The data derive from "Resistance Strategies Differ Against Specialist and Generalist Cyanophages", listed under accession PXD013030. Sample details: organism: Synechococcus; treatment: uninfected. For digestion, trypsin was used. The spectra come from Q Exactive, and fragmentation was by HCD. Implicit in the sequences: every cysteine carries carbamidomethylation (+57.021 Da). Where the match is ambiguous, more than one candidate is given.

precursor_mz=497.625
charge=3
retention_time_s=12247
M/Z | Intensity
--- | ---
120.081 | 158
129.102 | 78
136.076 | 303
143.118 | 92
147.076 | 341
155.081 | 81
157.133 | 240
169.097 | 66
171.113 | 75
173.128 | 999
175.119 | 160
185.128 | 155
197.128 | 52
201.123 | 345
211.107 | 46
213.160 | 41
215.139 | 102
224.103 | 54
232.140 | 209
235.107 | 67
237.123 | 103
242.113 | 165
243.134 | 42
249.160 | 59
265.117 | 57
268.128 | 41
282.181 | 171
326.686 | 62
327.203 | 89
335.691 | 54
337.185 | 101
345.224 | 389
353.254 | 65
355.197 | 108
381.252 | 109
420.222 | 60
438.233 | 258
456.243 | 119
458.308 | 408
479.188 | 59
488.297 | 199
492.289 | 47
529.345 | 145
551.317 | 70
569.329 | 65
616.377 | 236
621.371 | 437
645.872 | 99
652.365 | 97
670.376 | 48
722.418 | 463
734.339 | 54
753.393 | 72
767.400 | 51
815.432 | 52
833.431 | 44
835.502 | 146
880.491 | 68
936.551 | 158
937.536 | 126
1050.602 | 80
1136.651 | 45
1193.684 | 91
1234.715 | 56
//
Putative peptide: TVPGSLTITYILGR - high
Modifications: none
Chemical formula: C68H115N17O20
Backbone bonds with an ion: 11 of 13
Order not fixed by the main ion series: T1-V2, S5-L6
Explained peaks:
136.076,Imm-Y
143.118,internal LG-CO
155.081,internal PG
171.113,internal LG
173.128,a2
175.119,y1
197.128,internal VP
201.123,b2
215.139,internal LT
224.103,internal PGS-H2O
232.140,y2
237.123,internal TY-CO
242.113,internal PGS
265.117,internal TY
327.203,a4
337.185,b4-H2O
345.224,y3
355.197,b4
456.243,internal PGSLT
458.308,y4
569.329,internal PGSLTI
621.371,y5
645.872,y12^2
722.418,y6
835.502,y7
936.551,y8
1193.684,y11